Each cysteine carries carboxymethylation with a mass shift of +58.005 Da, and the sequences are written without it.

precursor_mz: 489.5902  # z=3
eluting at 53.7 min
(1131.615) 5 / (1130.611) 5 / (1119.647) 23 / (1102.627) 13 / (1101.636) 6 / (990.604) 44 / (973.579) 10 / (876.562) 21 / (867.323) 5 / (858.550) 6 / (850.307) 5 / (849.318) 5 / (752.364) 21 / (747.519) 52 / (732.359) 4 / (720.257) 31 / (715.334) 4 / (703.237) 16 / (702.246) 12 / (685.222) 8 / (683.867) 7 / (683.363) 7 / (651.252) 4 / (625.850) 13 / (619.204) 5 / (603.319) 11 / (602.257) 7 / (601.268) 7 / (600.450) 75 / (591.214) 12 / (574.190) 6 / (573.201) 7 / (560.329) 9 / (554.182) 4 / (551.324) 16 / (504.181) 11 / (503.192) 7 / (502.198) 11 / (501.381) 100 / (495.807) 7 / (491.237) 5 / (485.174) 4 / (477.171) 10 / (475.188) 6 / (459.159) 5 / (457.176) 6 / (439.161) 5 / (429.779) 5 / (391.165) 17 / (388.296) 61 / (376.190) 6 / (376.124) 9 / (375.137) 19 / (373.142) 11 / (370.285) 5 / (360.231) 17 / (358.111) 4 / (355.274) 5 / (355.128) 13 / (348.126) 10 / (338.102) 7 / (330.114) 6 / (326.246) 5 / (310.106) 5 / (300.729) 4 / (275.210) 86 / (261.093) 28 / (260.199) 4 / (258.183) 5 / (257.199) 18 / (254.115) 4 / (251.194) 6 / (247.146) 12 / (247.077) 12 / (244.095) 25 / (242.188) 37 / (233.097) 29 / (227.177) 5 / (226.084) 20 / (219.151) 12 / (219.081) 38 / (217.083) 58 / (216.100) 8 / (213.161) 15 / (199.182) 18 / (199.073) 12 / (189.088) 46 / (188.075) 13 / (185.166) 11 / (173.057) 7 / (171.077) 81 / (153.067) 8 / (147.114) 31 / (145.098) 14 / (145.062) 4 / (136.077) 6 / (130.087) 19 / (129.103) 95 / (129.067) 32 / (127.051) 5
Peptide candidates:
#1 TDMENEFVIIKK - 0.99
Modified residues: none
Error: +0.1 ppm
Backbone bonds with an ion: 11 of 11
Fragment ions: 129.103 [y1-H2O], 130.087 [y1-NH3], 147.114 [y1], 185.166 [int(VI-CO)], 189.088 [a2], 199.073 [b2-H2O], 199.182 [int(II-CO)], 213.161 [int(VI)], 216.100 [int(EN-CO)], 217.083 [b2], 219.081 [int(DM-CO)], 219.151 [int(FV-CO)], 226.084 [int(EN-H2O)], 227.177 [int(II)], 233.097 [int(ME-CO)], 242.188 [int(IK)], 244.095 [int(EN)], 247.077 [int(DM)], 247.146 [int(FV)], 251.194 [y4²⁺], 257.199 [y2-H2O], 258.183 [y2-NH3], 261.093 [int(ME)], 275.210 [y2], 300.729 [y5²⁺], 326.246 [int(VII)], 330.114 [b3-H2O], 348.126 [b3], 355.274 [int(IIK)], 358.111 [int(DME-H2O)], 360.231 [int(FVI)], 370.285 [y3-H2O], 375.137 [int(MEN)], 376.124 [int(DME)], 376.190 [int(EFV)], 388.296 [y3], 391.165 [int(NEF)], 429.779 [y7-H2O²⁺], 459.159 [b4-H2O], 477.171 [b4], 495.807 [y8²⁺], 501.381 [y4], 504.181 [int(MENE)], 551.324 [y9-H2O²⁺], 560.329 [y9²⁺], 573.201 [b5-H2O], 574.190 [b5-NH3], 591.214 [b5], 600.450 [y5], 625.850 [y10²⁺], 683.363 [y11²⁺], 683.867 [y11²⁺ M+1], 702.246 [b6-H2O], 703.237 [b6-NH3], 720.257 [b6], 747.519 [y6], 849.318 [b7-H2O], 850.307 [b7-NH3], 858.550 [y7-H2O], 867.323 [b7], 876.562 [y7], 973.579 [y8-NH3], 990.604 [y8], 1101.636 [y9-H2O], 1102.627 [y9-NH3], 1119.647 [y9]

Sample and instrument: This sample is of Sus scrofa origin. The proteins had been digested by trypsin. Source instrument: Orbitrap Fusion.